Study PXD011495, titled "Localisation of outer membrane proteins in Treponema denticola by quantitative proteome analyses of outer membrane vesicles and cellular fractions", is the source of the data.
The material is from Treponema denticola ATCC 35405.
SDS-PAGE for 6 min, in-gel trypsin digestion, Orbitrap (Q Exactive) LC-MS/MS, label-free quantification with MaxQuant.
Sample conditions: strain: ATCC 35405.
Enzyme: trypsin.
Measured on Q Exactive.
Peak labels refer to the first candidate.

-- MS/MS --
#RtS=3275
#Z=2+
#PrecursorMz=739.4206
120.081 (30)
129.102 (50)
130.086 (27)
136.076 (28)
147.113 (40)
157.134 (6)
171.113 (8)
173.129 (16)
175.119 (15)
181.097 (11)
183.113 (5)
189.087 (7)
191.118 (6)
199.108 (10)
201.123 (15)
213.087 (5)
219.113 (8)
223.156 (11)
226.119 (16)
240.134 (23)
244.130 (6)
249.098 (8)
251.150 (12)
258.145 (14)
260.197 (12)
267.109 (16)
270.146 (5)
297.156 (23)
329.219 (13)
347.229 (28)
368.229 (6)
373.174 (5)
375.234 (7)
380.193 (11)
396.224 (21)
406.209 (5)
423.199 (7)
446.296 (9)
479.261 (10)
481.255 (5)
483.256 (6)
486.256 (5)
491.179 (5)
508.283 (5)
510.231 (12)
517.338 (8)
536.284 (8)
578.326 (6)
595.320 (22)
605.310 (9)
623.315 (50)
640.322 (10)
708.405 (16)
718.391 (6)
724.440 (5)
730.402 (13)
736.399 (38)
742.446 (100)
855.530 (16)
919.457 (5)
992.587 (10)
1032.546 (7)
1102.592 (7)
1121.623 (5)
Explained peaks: y1-H2O 129.102, y1-NH3 130.086, y1 147.113, internal AV 171.113, a2 173.129, b2-H2O 183.113, b2 201.123, internal HI-CO 223.156, internal PQ 226.119, b3-H2O 240.134, internal SGV 244.130, internal EH-H2O 249.098, internal HI 251.150, b3 258.145, y2 260.197, internal EH 267.109, internal PQA 297.156, y3-H2O 329.219, y3 347.229, internal SGVE 373.174, internal EHI 380.193, internal PQAV 396.224, internal GVEH 423.199, y4 446.296, internal VEHI 479.261, b9^2 481.255, internal PQAVS 483.256, b5 486.256, y5 517.338, a6 595.320, b6-H2O 605.310, b6 623.315, a7 708.405, b7-H2O 718.391, y7-H2O 724.440, b7 736.399, y7 742.446, y8 855.530, y9 992.587, b10 1032.546, y10 1121.623
Assignment: LSGVEHIPQAVSLK - 0.99
Elemental formula: C66H112N18O20
Calculated mass: 1476.8300 Da
Error: -2.3 ppm
Intensity explained: 76%
Cleavages seen: 11 of 13
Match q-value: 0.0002
Protein match: Inosine-5'-monophosphate dehydrogenase (guaB, Q73JB0)
Position in protein: 21-34
Organism: Treponema denticola
Observed mass: 1476.827 Da
Order taken from the database: L1-S2, P8-Q9